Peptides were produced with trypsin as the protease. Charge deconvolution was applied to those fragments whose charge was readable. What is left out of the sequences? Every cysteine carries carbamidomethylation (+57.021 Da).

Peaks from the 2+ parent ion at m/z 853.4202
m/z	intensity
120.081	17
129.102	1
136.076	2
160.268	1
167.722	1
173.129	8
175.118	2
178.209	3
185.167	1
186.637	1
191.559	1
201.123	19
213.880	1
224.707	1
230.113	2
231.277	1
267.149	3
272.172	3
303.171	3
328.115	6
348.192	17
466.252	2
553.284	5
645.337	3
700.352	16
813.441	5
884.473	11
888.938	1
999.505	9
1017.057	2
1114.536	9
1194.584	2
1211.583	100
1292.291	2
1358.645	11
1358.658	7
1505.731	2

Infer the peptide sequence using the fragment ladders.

The precursor ion at m/z 853.4202 carries charge 2+, so its neutral mass is 1704.826 Da.

y ions in order from the C-terminus, measured from water plus a proton (19.018):
y1 175.118: +156.100 = R
y2 272.172: +97.054 = P
y4 466.252: +194.080 = possibly G + H
y5 553.284: +87.032 = S
y6 700.352: +147.068 = F
y7 813.441: +113.089 = L/I
y8 884.473: +71.032 = A
y9 999.505: +115.032 = D
y10 1114.536: +115.031 = D
y11 1211.583: +97.047 = P
y12 1358.645: +147.062 = F
y13 1505.731: +147.086 = F
Remainder from the last y ion to MH+: 200.10 = possibly L/I + S, or T + V

Take a proton (1.007) as the start and read the b series from the N-terminus:
b2 201.123: +200.116 = possibly L/I + S, or T + V
b3 348.192: +147.069 = F

Sequence with mass gaps: <gap 200.116>FFPDDALFS<gap 194.080>PR. I and L are not distinguished.

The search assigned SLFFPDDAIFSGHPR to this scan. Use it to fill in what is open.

The gap of 200.116 is SL, calculated 200.116.
The gap of 194.080 is GH, calculated 194.080.
Peptide mass: 1704.826 Da (calculated).

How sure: 99%
Fragment matches: 120.08 imm(F), 173.13 a2, 175.12 y1, 201.12 b2, 272.17 y2, 328.12 int(PDD), 348.19 b3, 466.25 y4, 553.28 y5, 700.35 y6, 813.44 y7, 884.47 y8, 999.51 y9, 1114.54 y10, 1211.58 y11, 1358.65 y12, 1505.73 y13